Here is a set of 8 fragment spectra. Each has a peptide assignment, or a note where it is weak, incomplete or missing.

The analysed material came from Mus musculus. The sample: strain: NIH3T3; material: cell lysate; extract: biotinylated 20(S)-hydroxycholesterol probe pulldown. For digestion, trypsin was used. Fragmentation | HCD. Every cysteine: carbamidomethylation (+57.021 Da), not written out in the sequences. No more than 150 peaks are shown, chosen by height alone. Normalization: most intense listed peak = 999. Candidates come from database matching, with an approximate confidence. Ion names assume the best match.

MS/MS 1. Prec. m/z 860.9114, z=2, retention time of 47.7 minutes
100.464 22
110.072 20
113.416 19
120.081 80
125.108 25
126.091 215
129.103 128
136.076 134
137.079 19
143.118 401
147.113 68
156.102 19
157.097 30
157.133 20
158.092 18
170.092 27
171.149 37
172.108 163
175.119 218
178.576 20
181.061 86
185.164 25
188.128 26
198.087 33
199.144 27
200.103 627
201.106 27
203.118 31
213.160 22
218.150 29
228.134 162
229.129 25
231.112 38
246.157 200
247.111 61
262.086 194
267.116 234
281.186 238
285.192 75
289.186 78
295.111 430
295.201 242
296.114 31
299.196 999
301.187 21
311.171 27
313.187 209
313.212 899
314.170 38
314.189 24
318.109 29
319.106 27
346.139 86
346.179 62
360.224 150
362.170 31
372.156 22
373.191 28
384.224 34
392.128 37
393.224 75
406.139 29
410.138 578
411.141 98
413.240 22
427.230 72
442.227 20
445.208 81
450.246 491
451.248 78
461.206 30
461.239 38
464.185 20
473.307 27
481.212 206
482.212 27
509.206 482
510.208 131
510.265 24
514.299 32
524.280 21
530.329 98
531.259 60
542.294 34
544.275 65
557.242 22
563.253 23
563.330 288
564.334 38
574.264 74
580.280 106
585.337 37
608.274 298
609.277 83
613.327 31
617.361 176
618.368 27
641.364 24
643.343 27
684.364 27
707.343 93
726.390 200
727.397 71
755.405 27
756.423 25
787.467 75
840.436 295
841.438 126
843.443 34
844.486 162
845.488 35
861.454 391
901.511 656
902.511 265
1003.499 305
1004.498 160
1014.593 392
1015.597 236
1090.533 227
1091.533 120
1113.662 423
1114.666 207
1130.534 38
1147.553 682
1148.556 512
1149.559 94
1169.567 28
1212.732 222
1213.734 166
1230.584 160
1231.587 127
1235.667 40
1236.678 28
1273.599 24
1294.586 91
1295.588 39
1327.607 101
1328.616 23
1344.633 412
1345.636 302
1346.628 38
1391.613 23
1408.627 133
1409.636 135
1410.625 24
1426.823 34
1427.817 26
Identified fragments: y1 at 175.119; y2 at 246.157; y3 at 393.224; y4 at 450.246; y5 at 563.330; y6 at 726.390; y7 at 840.436; y8 at 1003.499; y9 at 1090.533; y10 at 1147.553; y11 at 1294.586; y12 at 1408.627; b2 at 200.103; b3 at 313.187; b4 at 427.230; b5 at 574.264; y1-NH3 at 158.092; y2-NH3 at 229.129; y10-NH3 at 1130.534; y11-CH4SO at 1230.584; y12-CH4SO at 1344.633; y12-NH3 at 1391.613; b5-CH4SO at 510.265; b5-NH3 at 557.242; a2 at 172.108; a3 at 285.192; internal-NM[+15.9949]G at 319.106; internal-NM[+15.9949]GS at 406.139; F immonium at 120.081; Y immonium at 136.076; Y immonium M+1 at 137.079; b2 M+1 at 201.106; b3 M+1 at 314.189; y4 M+1 at 451.248; y5 M+1 at 564.334; y6 M+1 at 727.397; y7 M+1 at 841.438; y8 M+1 at 1004.498; y9 M+1 at 1091.533; y10 M+1 at 1148.556; y10 M+2 at 1149.559; y11-CH4SO M+1 at 1231.587; y11 M+1 at 1295.588; y12-CH4SO M+1 at 1345.636; y12-CH4SO M+2 at 1346.628; y12 M+1 at 1409.636
Peptide: [+43.0058]-GVINM[+15.9949]GSYNYLGFAR
Confidence: 85%
Also possible: none found

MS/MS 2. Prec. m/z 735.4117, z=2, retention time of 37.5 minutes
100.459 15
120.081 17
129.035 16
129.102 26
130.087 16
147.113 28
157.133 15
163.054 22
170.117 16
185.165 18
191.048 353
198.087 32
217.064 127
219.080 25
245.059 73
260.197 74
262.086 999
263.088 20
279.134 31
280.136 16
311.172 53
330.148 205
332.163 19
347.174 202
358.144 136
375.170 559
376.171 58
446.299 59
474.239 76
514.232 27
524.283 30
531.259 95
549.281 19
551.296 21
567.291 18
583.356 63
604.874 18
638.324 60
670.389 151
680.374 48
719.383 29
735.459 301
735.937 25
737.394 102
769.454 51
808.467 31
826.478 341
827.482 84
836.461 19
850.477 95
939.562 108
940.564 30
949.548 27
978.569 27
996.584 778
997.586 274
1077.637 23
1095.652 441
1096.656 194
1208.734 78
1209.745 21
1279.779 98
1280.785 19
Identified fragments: y1 at 147.113; y2 at 260.197; y4 at 446.299; y5 at 583.356; y6 at 670.389; y7 at 769.454; y8 at 826.478; y9 at 939.562; y10 at 996.584; y11 at 1095.652; y12 at 1208.734; y12++ at 604.874; y13 at 1279.779; b1 at 191.048; b2 at 262.086; b3 at 375.170; b4 at 474.239; b5 at 531.259; y1-H2O at 129.102; y1-NH3 at 130.087; y8-H2O at 808.467; y10-H2O at 978.569; y11-H2O at 1077.637; b2-CH4SO at 198.087; b3-CH4SO at 311.172; a1 at 163.054; a3 at 347.174; b2 M+1 at 263.088; b3 M+1 at 376.171; y8 M+1 at 827.482; y9 M+1 at 940.564; y10 M+1 at 997.586; y11 M+1 at 1096.656; y12 M+1 at 1209.745; y13 M+1 at 1280.785
Peptide: [+43.0058]-M[+15.9949]ALVGLGVSHSVLK
Confidence: 90%
Also possible: none found

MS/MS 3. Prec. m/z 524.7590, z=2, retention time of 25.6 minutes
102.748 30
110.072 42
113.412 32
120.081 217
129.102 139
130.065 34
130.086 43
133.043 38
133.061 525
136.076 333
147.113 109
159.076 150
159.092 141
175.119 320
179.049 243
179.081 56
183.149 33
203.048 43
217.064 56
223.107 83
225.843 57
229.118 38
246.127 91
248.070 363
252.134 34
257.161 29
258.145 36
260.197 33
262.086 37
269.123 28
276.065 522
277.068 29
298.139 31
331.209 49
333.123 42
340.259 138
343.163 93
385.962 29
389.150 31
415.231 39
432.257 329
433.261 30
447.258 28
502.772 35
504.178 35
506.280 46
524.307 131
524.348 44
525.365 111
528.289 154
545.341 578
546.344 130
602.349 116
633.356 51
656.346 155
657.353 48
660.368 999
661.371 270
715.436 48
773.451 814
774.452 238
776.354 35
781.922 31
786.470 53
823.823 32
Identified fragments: y1 at 175.119; y3 at 331.209; y4 at 432.257; y5 at 545.341; y6 at 660.368; y7 at 773.451; b2 at 276.065; b3 at 389.150; b4 at 504.178; y2-NH3 at 257.161; y4-NH3 at 415.231; a2 at 248.070; internal-TG at 159.076; internal-ID at 229.118; internal-TGV at 258.145; C(cam) immonium at 133.043; b2 M+1 at 277.068; y4 M+1 at 433.261; y5 M+1 at 546.344; y6 M+1 at 661.371; y7 M+1 at 774.452
Peptide: N[+0.9840]CIDITGVR
Confidence: 99%
Also possible: none found

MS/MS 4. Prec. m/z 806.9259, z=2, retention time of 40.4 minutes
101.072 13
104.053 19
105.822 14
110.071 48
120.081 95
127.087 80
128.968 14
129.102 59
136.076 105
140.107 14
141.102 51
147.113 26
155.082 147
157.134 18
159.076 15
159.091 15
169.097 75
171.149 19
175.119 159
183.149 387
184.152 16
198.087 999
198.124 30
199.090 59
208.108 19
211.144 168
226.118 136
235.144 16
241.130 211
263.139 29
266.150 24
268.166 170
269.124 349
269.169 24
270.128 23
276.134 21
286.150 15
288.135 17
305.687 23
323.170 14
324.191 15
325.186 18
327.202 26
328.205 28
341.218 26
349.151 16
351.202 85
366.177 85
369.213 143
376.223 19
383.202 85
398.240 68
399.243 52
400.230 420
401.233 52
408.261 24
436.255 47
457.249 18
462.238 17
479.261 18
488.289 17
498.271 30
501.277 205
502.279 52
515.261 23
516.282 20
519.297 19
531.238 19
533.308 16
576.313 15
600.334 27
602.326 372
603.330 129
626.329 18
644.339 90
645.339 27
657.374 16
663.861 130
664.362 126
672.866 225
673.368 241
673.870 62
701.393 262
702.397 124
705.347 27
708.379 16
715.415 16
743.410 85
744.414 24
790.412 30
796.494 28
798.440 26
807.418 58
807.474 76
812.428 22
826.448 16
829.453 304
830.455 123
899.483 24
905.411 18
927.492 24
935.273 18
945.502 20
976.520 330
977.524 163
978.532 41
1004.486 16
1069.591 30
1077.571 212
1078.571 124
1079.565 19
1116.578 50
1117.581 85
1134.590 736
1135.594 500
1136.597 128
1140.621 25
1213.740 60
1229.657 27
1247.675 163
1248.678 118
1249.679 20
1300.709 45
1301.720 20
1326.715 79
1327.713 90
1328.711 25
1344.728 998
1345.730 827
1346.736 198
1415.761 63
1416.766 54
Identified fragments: y1 at 175.119; y3 at 400.230; y4 at 501.277; y5 at 602.326; y6 at 701.393; y7 at 829.453; y8 at 976.520; y9 at 1077.571; y10 at 1134.590; y11 at 1247.675; y12 at 1344.728; y12++ at 672.866; y13 at 1415.761; y13++ at 708.379; b2 at 198.087; b3 at 269.124; b4 at 366.177; b5 at 479.261; y2-NH3 at 286.150; y3-NH3 at 383.202; y7-NH3 at 812.428; y10-H2O at 1116.578; y11-H2O at 1229.657; y12-H2O at 1326.715; y12-H2O++ at 663.861; a3 at 241.130; internal-PA-CO at 141.102; internal-GT at 159.076; internal-PA at 169.097; internal-PL-CO at 183.149; internal-PQ-CO at 198.124; internal-PL at 211.144; internal-PQ at 226.118; internal-PAP at 266.150; internal-PLG at 268.166; internal-FQ at 276.134; internal-PLGT at 369.213; internal-PAPLG at 436.255; internal-PLGTF at 516.282; internal-PLGTFQ at 644.339; Q immonium at 101.072; F immonium at 120.081; internal-PL-CO M+1 at 184.152; b2 M+1 at 199.090; internal-PLG M+1 at 269.169; b3 M+1 at 270.128; y3 M+1 at 401.233; y4 M+1 at 502.279; y5 M+1 at 603.330; internal-PLGTFQ M+1 at 645.339; y12-H2O++ M+1 at 664.362; y12++ M+1 at 673.368; y12++ M+2 at 673.870; y6 M+1 at 702.397; y7 M+1 at 830.455; y8 M+1 at 977.524; y8 M+2 at 978.532; y9 M+1 at 1078.571; y9 M+2 at 1079.565; y10 M+1 at 1135.594; y10 M+2 at 1136.597; y11 M+1 at 1248.678; y11 M+2 at 1249.679; y12-H2O M+1 at 1327.713; y12-H2O M+2 at 1328.711; y12 M+1 at 1345.730; y12 M+2 at 1346.736; y13 M+1 at 1416.766
Peptide: [+43.0058]-GPAPLGTFQVTTPQR
Confidence: 80%
Also possible: none found

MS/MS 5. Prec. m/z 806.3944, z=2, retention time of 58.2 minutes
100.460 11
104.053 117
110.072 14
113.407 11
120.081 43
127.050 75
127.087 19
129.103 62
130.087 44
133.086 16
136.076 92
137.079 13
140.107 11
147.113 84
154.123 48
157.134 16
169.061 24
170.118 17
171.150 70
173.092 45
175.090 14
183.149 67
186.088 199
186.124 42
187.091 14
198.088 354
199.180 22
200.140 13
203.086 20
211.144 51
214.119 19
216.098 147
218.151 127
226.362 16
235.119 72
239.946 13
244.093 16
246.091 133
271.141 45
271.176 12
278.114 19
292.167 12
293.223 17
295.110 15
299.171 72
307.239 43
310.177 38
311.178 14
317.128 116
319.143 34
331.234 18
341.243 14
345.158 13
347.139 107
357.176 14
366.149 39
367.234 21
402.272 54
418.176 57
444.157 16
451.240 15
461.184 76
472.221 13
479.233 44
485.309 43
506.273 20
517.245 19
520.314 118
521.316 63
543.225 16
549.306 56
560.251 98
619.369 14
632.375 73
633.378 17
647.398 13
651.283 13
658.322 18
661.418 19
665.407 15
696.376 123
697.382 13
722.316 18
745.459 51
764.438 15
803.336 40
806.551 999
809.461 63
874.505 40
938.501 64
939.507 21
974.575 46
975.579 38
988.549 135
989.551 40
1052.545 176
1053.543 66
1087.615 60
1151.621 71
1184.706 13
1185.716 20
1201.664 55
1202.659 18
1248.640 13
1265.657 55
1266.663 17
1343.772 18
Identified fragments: y1 at 147.113; y2 at 218.151; y3 at 331.234; y4 at 402.272; y5 at 549.306; y6 at 696.376; y7 at 809.461; y8 at 938.501; y9 at 1052.545; y10 at 1151.621; y11 at 1265.657; b2 at 216.098; b3 at 347.139; b4 at 461.184; b5 at 560.251; b7 at 803.336; y1-H2O at 129.103; y1-NH3 at 130.087; y2-H2O at 200.140; y5-CH4SO at 485.309; y6-CH4SO at 632.375; y7-CH4SO at 745.459; y8-CH4SO at 874.505; y9-CH4SO at 988.549; y10-CH4SO at 1087.615; y11-CH4SO at 1201.664; y11-NH3 at 1248.640; b2-H2O at 198.088; b4-NH3 at 444.157; b5-NH3 at 543.225; a3 at 319.143; internal-AM-CO at 175.090; internal-NV-CO at 186.124; internal-AM at 203.086; internal-NV at 214.119; internal-NE at 244.093; internal-MN at 246.091; internal-FM[+15.9949] at 295.110; internal-AMN at 317.128; internal-MNV at 345.158; internal-NEI at 357.176; internal-FM[+15.9949]A at 366.149; internal-IFM[+15.9949]A at 479.233; M immonium at 104.053; F immonium at 120.081; y6-CH4SO M+1 at 633.378; y6 M+1 at 697.382; y8 M+1 at 939.507; y9-CH4SO M+1 at 989.551; y9 M+1 at 1053.543; y11-CH4SO M+1 at 1202.659; y11 M+1 at 1266.663
Peptide: [+43.0058]-TAMNVNEIFM[+15.9949]AIAK
Confidence: 90%
Also possible: none found

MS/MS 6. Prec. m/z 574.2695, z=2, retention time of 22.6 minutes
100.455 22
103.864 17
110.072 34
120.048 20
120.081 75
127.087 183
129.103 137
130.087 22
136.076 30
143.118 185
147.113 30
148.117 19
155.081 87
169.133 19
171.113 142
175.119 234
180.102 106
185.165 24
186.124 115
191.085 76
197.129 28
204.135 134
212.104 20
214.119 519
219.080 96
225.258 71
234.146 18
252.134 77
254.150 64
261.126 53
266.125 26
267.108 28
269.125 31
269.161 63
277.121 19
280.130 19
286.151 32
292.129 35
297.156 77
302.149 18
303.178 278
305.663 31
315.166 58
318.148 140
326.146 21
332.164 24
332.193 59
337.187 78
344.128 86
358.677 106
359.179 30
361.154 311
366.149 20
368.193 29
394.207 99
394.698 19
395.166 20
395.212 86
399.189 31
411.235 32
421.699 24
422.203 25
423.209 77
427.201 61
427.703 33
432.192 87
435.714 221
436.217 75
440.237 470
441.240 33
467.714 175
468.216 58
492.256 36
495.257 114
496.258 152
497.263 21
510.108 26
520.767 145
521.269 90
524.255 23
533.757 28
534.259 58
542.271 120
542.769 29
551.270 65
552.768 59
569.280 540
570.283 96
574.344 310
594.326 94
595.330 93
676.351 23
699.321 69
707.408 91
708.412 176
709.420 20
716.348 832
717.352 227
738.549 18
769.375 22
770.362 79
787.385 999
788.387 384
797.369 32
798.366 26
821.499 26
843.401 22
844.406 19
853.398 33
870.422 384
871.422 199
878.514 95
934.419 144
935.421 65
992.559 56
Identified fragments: y1 at 175.119; y2 at 303.178; y3 at 440.237; y4 at 569.280; y5 at 716.348; y5++ at 358.677; y6 at 787.385; y7 at 934.419; y7++ at 467.714; y8++ at 524.255; b2 at 214.119; b3 at 361.154; b4 at 432.192; y2-NH3 at 286.151; y3-NH3 at 423.209; y4-H2O at 551.270; y5-NH3 at 699.321; y6-H2O at 769.375; y6-NH3 at 770.362; y7-CH4SO at 870.422; y7-CH4SO++ at 435.714; y8-CH4SO++ at 492.256; b3-CH4SO at 297.156; b4-CH4SO at 368.193; a2 at 186.124; p-CH4SO++ at 542.271; internal-M[+15.9949]A-CO at 191.085; internal-M[+15.9949]A at 219.080; internal-LM[+15.9949] at 261.126; internal-HQ at 266.125; internal-EH at 267.108; internal-FE at 277.121; internal-LM[+15.9949]A at 332.164; internal-M[+15.9949]AF at 366.149; internal-EHQ at 395.166; H immonium at 110.072; F immonium at 120.081; y5++ M+1 at 359.179; y7-CH4SO++ M+1 at 436.217; y3 M+1 at 441.240; y7++ M+1 at 468.216; p-CH4SO++ M+1 at 542.769; y4 M+1 at 570.283; y5 M+1 at 717.352; y6 M+1 at 788.387; y7-CH4SO M+1 at 871.422; y7 M+1 at 935.421
Peptide: [+43.0058]-GLM[+15.9949]AFEHQR
Confidence: 90%
Also possible: none found

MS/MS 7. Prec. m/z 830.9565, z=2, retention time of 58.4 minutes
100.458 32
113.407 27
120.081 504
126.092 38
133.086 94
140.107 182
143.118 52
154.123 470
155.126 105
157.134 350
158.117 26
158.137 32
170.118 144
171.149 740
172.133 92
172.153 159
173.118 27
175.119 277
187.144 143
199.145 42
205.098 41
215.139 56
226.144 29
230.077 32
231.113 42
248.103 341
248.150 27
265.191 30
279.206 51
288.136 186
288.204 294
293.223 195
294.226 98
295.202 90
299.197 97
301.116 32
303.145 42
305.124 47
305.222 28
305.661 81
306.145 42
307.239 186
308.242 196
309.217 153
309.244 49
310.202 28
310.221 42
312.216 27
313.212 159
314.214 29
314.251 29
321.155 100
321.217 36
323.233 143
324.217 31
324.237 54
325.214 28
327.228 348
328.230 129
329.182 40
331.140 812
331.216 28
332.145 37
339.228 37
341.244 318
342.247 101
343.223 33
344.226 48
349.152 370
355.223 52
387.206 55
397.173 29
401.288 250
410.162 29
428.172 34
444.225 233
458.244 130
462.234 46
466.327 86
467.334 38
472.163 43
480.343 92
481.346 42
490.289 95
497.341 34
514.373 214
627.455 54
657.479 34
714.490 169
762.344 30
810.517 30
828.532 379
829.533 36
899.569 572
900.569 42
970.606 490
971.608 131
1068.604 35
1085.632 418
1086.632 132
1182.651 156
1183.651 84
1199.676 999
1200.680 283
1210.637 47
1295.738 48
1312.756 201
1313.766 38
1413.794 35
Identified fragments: y1 at 175.119; y2 at 288.204; y3 at 401.288; y4 at 514.373; y5 at 627.455; y6 at 714.490; y7 at 828.532; y8 at 899.569; y9 at 970.606; y10 at 1085.632; y11 at 1199.676; y12 at 1312.756; b2 at 248.103; b3 at 349.152; b4 at 462.234; b7 at 762.344; y4-NH3 at 497.341; y7-H2O at 810.517; y10-NH3 at 1068.604; y11-NH3 at 1182.651; y12-NH3 at 1295.738; b3-H2O at 331.140; b4-H2O at 444.225; a3 at 321.155; internal-TL-CO at 187.144; internal-TL at 215.139; internal-ND at 230.077; internal-NDA at 301.116; internal-TLN at 329.182; F immonium at 120.081; b3-H2O M+1 at 332.145; y7 M+1 at 829.533; y8 M+1 at 900.569; y9 M+1 at 971.608; y10 M+1 at 1086.632; y11-NH3 M+1 at 1183.651; y11 M+1 at 1200.680; y12 M+1 at 1313.766
Peptide: [+43.0058]-GFTLNDAANSLLIIR
Confidence: 85%
Also possible: none found

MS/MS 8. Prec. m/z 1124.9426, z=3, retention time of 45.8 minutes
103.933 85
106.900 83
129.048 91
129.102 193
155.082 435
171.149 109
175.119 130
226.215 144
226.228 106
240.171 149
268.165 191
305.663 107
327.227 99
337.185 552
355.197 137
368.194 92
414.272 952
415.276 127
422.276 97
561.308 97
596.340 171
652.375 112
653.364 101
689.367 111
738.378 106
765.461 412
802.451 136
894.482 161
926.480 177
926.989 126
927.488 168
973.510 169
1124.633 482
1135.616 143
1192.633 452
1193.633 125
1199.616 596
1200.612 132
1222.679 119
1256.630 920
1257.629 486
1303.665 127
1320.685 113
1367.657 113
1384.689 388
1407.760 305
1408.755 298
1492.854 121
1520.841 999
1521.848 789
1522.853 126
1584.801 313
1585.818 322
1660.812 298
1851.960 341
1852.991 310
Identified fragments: y4 at 414.272; y5 at 561.308; y6 at 689.367; y7 at 802.451; y9 at 973.510; y11 at 1199.616; y12 at 1256.630; y13 at 1384.689; y15 at 1584.801; y18 at 1851.960; y18++ at 926.480; b14 at 1222.679; b17 at 1407.760; b18 at 1520.841; b26++ at 1135.616; y1-H2O at 129.102; y12-CH4SO at 1192.633; y13-CH4SO at 1320.685; y13-NH3 at 1367.657; y18-CH4SO++ at 894.482; b5-H2O at 368.194; b9-H2O at 738.378; a18 at 1492.854; internal-GP at 155.082; internal-LPG at 268.165; internal-PGIS at 355.197; internal-PGISIQ at 596.340; y4 M+1 at 415.276; y18++ M+1 at 926.989; y18++ M+2 at 927.488; y12-CH4SO M+1 at 1193.633; y11 M+1 at 1200.612; y12 M+1 at 1257.629; b17 M+1 at 1408.755; b18 M+1 at 1521.848; b18 M+2 at 1522.853; y15 M+1 at 1585.818
Peptide: GSLGAAGELKGPAIGGALPGISIQGPEGNLQM[+15.9949]PGIK with an M+1 precursor
Confidence: 90%
Also possible: none found